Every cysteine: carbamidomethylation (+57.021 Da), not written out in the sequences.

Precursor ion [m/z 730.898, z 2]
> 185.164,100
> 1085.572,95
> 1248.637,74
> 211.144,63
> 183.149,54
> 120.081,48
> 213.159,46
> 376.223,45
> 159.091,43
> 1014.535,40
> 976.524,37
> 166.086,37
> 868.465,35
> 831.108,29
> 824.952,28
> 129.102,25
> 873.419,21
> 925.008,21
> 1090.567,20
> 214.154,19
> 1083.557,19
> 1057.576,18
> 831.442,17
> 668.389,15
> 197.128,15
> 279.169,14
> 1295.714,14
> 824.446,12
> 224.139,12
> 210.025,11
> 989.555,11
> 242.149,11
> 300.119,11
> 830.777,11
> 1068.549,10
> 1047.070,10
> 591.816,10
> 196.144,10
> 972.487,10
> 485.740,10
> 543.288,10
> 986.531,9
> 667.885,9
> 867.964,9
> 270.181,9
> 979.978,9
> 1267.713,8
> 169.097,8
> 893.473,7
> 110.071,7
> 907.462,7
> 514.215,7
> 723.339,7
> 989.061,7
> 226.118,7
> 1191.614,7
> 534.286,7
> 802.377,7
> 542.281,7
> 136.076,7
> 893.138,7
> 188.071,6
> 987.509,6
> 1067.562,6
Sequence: LVGTNPRFEAPLF
Assignment confidence: 0.99
Elemental formula: C69H105N17O18
Theoretical neutral mass: 1459.7823 Da
Explained intensity: 62%
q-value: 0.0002
Protein match: NADH-ubiquinone oxidoreductase 75 kDa subunit, mitochondrial (NDUFS1, P28331)
Location: 402-414
Protein's organism: Homo sapiens
Observed mass: 1459.781 Da
Assignments:
m/z 166.086: y1
m/z 279.169: y2
m/z 376.223: y3
m/z 976.524: y8
m/z 1090.567: y9
m/z 1191.614: y10
m/z 1248.637: y11
m/z 213.159: b2
m/z 270.181: b3
m/z 1014.535: b9
m/z 1085.572: b10
m/z 543.288: b10²⁺
m/z 591.816: b11²⁺
m/z 1295.714: b12
m/z 868.465: b8-NH3
m/z 1067.562: b10-H2O
m/z 1068.549: b10-NH3
m/z 534.286: b10-H2O²⁺
m/z 185.164: a2
m/z 1057.576: a10
m/z 1267.713: a12
m/z 169.097: internal AP
m/z 183.149: internal PL-CO
m/z 211.144: internal PL
m/z 120.081: imm. F

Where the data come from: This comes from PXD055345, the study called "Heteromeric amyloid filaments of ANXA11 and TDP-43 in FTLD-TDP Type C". The biological material was derived from Homo sapiens. Protease: chymotrypsin. Fragmentation was carried out by HCD, with Q Exactive Plus as the instrument.